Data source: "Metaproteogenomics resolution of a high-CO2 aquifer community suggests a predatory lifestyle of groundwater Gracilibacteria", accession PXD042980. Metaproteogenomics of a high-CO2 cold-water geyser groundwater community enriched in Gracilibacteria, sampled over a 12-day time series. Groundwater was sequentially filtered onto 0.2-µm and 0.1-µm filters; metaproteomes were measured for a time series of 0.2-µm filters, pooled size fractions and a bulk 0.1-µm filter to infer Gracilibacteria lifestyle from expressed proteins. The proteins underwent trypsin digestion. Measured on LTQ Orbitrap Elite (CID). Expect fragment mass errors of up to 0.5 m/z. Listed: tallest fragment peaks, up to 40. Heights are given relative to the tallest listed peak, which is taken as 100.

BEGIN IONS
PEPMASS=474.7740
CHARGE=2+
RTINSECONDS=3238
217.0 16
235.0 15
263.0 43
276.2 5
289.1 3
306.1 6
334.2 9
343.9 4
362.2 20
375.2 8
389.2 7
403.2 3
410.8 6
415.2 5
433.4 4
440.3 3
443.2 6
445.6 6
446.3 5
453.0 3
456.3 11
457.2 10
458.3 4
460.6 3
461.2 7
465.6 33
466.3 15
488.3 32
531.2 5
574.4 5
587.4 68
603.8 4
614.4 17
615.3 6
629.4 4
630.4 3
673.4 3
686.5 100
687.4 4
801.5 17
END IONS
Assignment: FDVVVLEK
Match confidence: 0.99
Theoretical neutral mass: 947.5328 Da
Mass error: +0.7 ppm
Bond coverage: 6 of 7
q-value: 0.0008
Measured neutral mass: 947.533 Da
Residues the ladder does not order: E7-K8
Matched peaks: 686.5 [y6]; 587.4 [y5]; 263.0 [b2]; 465.6 [prec-H2O 2+]; 488.3 [y4]; 362.2 [b3]; 801.5 [y7]; 235.0 [a2]; 334.2 [a3]; 389.2 [y3]; 461.2 [b4]; 443.2 [b4-H2O]; 276.2 [y2]; 687.4 [y6 isotope]; 343.9 [y6 2+]; 673.4 [b6]